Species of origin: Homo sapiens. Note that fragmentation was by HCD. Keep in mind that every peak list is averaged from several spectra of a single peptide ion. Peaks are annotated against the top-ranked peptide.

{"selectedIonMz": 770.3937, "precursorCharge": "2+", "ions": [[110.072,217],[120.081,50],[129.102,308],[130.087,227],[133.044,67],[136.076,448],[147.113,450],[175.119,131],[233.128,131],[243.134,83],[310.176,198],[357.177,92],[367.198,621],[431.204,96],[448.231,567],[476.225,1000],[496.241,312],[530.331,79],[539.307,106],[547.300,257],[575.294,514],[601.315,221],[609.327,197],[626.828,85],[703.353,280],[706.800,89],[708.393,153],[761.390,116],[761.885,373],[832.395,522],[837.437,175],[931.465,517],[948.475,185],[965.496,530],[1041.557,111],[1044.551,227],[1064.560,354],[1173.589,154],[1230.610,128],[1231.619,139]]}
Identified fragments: 110.07 is imm H | 129.10 is y1-H2O | 130.09 is y1-NH3 | 136.08 is imm Y | 147.11 is y1 | 243.13 is int. LE | 310.18 is y2 | 357.18 is int. VQE | 367.20 is y3 | 448.23 is a4 | 476.23 is b4 | 496.24 is y4 | 547.30 is a5 | 575.29 is b5 | 601.32 is y10^2 | 609.33 is y5 | 703.35 is b6 | 708.39 is y6 | 761.39 is parent-H2O^2 | 761.89 is parent-NH3^2 | 832.40 is b7 | 837.44 is y7 | 931.47 is b8 | 948.48 is y8-NH3 | 965.50 is y8 | 1044.55 is b9 | 1064.56 is y9 | 1173.59 is b10 | 1230.61 is b11 | 1231.62 is b11 isotope
Proposed sequence: E(-18.01)LNHVQEVLEGYK
Probability: 0.99
Modifications: cyclisation to pyroglutamate on E1; Theoretical neutral mass: 1538.7729 Da; Share of listed intensity explained: 91%; Bond coverage: 10 of 12